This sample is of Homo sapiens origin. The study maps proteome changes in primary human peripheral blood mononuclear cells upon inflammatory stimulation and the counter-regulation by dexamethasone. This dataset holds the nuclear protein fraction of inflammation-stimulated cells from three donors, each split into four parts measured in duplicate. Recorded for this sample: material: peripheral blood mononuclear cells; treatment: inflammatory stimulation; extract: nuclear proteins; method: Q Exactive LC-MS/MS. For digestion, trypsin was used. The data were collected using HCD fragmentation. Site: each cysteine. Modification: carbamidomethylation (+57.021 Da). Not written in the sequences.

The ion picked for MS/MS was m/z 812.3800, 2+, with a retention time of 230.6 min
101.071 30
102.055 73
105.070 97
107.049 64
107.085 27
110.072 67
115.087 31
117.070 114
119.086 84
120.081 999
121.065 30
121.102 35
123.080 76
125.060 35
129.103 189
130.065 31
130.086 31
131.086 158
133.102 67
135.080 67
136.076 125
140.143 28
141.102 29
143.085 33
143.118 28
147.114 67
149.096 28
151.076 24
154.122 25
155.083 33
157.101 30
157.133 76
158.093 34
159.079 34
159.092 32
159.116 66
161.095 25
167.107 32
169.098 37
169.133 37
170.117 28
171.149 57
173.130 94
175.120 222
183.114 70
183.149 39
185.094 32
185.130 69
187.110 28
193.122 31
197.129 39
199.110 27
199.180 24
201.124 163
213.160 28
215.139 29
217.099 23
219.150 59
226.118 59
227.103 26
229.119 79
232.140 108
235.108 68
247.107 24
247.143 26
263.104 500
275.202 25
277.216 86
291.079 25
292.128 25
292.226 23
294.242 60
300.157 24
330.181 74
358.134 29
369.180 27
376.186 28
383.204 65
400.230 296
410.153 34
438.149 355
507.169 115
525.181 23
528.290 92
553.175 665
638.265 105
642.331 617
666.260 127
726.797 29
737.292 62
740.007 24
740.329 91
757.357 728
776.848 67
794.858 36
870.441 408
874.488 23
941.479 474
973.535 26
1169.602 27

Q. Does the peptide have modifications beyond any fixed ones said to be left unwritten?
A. Yes, it has deamidation on N8.

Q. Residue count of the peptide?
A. Peptide length = 14 residues.

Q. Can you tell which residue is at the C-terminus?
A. Arginine [R].

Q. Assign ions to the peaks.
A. 175.12 -> y1 +R | 232.14 -> y2 +G | 400.23 -> y4 +PA | 528.29 -> y5 +Q | 642.33 -> y6 +N | 757.36 -> y7 +N(deam) | 870.44 -> y8 +I | 941.48 -> y9 +A | 158.09 -> y1-NH3 | 383.20 -> y4-NH3 | 740.33 -> y7-NH3 | 141.10 -> internal-PA-CO | 157.13 -> internal-IA-CO | 169.10 -> internal-PA | 185.13 -> internal-IA | 201.12 -> internal-DI-CO | 226.12 -> internal-QP | 229.12 -> internal-DI | 235.11 -> internal-FD-CO | 263.10 -> internal-FD | 300.16 -> internal-DIA | 358.13 -> internal-N(deam)NQ | 376.19 -> internal-FDI | 101.07 -> imm Q | 120.08 -> imm F

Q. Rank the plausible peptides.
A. CFFDIAIN(deam)NQPAGR 98%